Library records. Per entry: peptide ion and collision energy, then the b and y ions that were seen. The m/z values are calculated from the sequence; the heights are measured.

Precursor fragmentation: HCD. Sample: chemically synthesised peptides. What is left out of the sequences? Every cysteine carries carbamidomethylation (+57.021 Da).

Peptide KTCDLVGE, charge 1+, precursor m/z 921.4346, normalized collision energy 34
148.060 [2.2] y(1)
230.150 [9.2] b(2)
304.150 [4.5] y(3)
390.181 [34.7] b(3)
417.234 [3.2] y(4)
505.208 [100.0] b(4)
618.292 [68.5] b(5)
717.360 [77.2] b(6)
774.381 [9.8] b(7)

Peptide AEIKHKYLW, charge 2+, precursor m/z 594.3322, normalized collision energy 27
201.087 [30.9] b(2)
205.097 [100.0] y(1)
318.181 [34.7] y(2)
437.750 [10.4] y(6)²⁺
492.287 [62.1] b(8)²⁺
494.292 [24.0] y(7)²⁺
707.420 [11.2] b(6)
746.398 [26.4] y(5)
874.493 [16.3] y(6)

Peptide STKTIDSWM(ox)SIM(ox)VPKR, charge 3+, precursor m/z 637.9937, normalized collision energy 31
159.095 [41.5] b(3)²⁺
175.119 [36.9] y(1)
189.087 [13.3] b(2)
200.637 [3.6] y(3)²⁺
303.214 [3.4] y(2)
317.182 [9.2] b(3)
323.689 [8.9] y(5)²⁺
380.231 [7.6] y(6)²⁺
400.267 [68.3] y(3)
418.230 [13.4] b(4)
423.747 [15.3] y(7)²⁺
460.230 [4.5] b(8)²⁺
497.265 [11.4] y(8)²⁺
499.335 [31.8] y(4)
531.314 [6.4] b(5)
533.747 [8.9] b(9)²⁺
577.263 [4.2] b(10)²⁺
590.304 [8.7] y(9)²⁺
633.820 [15.1] y(10)²⁺
646.370 [100.0] y(5)
691.334 [19.8] y(11)²⁺
733.373 [16.3] b(7)
747.876 [11.1] y(12)²⁺
759.455 [18.4] y(6)
798.400 [25.0] y(13)²⁺
846.487 [64.3] y(7)
862.447 [11.5] y(14)²⁺
919.452 [14.4] b(8)
993.522 [13.4] y(8)

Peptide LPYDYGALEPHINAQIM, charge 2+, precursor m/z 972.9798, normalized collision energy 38
150.058 [25.4] y(1)
211.144 [100.0] b(2)
263.142 [18.2] y(2)
374.207 [18.8] b(3)
391.201 [2.8] y(3)
462.238 [63.1] y(4)
462.242 [63.1] y(8)²⁺
489.234 [77.9] b(4)
628.801 [31.9] b(11)²⁺
647.335 [3.7] y(12)²⁺
652.298 [9.8] b(5)
709.319 [8.1] b(6)
742.364 [7.7] b(13)²⁺
777.883 [4.0] b(14)²⁺
780.356 [31.4] b(7)
826.424 [14.3] y(7)
893.440 [12.3] b(8)
923.477 [46.6] y(8)
1022.483 [26.4] b(9)
1119.536 [5.2] b(10)
1165.603 [4.1] y(10)
1256.595 [10.2] b(11)
1293.662 [7.1] y(12)
1456.725 [3.7] y(13)
1554.759 [4.6] b(14)
1571.752 [5.6] y(14)

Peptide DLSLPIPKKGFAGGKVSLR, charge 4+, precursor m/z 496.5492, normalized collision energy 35
175.119 [23.2] y(1)
229.118 [23.8] b(2)
288.203 [3.8] y(2)
316.150 [11.2] b(3)
330.214 [1.6] y(6)²⁺
358.724 [2.4] y(7)²⁺
375.235 [5.5] y(3)
394.243 [3.4] y(8)²⁺
448.942 [33.9] y(13)³⁺
461.266 [0.7] b(14)³⁺
467.777 [1.7] y(9)²⁺
474.303 [7.5] y(4)
518.987 [56.2] y(15)³⁺
556.682 [12.8] y(16)³⁺
560.335 [18.1] y(11)²⁺
585.693 [17.4] y(17)³⁺
624.383 [6.4] y(12)²⁺
672.909 [100.0] y(13)²⁺
716.441 [5.3] y(7)
729.451 [4.8] y(14)²⁺
777.978 [20.8] y(15)²⁺
787.478 [2.9] y(8)
991.568 [5.1] y(10)
1119.663 [2.0] y(11)

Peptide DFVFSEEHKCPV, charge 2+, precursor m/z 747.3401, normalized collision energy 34
118.086 [0.6] y(1)
215.139 [59.9] y(2)
263.103 [100.0] b(2)
362.171 [26.8] b(3)
375.170 [14.4] y(3)
385.187 [0.6] y(6)²⁺
449.708 [0.7] y(7)²⁺
493.224 [4.9] y(8)²⁺
503.265 [7.8] y(4)
509.239 [2.7] b(4)
566.758 [9.7] y(9)²⁺
596.271 [0.7] b(5)
616.292 [4.6] y(10)²⁺
640.324 [7.0] y(5)
688.801 [0.3] b(11)²⁺
689.827 [0.7] y(11)²⁺
725.314 [0.5] b(6)
769.366 [2.7] y(6)
854.357 [0.6] b(7)
898.409 [2.1] y(7)
985.441 [8.1] y(8)
991.416 [1.5] b(8)
1119.510 [2.5] b(9)
1132.509 [8.8] y(9)
1231.578 [1.6] y(10)
1279.541 [1.0] b(10)

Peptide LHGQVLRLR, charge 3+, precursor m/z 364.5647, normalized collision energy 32
175.119 [10.5] y(1)
222.656 [0.3] y(3)²⁺
251.150 [10.5] b(2)
279.198 [1.0] y(4)²⁺
288.203 [5.2] y(2)
308.172 [0.5] b(3)
328.732 [2.4] y(5)²⁺
392.761 [4.3] y(6)²⁺
402.746 [0.7] b(7)²⁺
421.272 [100.0] y(7)²⁺
436.230 [0.5] b(4)
444.304 [0.7] y(3)
489.801 [17.7] y(8)²⁺
535.299 [0.7] b(5)
557.388 [1.5] y(4)
656.457 [1.3] y(5)
784.515 [0.5] y(6)
804.484 [0.2] b(7)
841.537 [1.1] y(7)

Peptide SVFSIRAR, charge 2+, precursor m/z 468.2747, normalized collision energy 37
175.119 [86.4] y(1)
187.108 [92.6] b(2)
246.156 [24.8] y(2)
258.174 [5.5] y(4)²⁺
301.690 [14.9] y(5)²⁺
334.176 [14.4] b(3)
375.224 [100.0] y(6)²⁺
402.257 [7.9] y(3)
421.208 [21.2] b(4)
424.759 [38.5] y(7)²⁺
515.341 [11.3] y(4)
534.292 [23.8] b(5)
602.373 [42.8] y(5)
690.393 [37.0] b(6)
749.442 [73.3] y(6)
761.430 [9.3] b(7)
848.510 [2.8] y(7)

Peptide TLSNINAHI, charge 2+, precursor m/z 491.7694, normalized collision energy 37
132.102 [1.5] y(1)
215.139 [36.2] b(2)
269.161 [100.0] y(2)
302.171 [3.4] b(3)
340.198 [25.5] y(3)
454.241 [27.5] y(4)
567.325 [12.9] y(5)
681.368 [9.5] y(6)
768.400 [41.3] y(7)

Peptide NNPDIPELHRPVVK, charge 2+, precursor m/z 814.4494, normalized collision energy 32
147.113 [4.8] y(1)
229.093 [25.9] b(2)
441.173 [20.9] b(4)
442.302 [6.1] y(4)
537.825 [13.1] y(9)²⁺
554.257 [4.8] b(5)
594.367 [11.7] y(10)²⁺
598.404 [6.9] y(5)
700.406 [29.0] y(12)²⁺
735.462 [9.3] y(6)
848.547 [6.5] y(7)
977.589 [6.0] y(8)
1074.642 [100.0] y(9)
1187.726 [10.3] y(10)
1399.806 [12.5] y(12)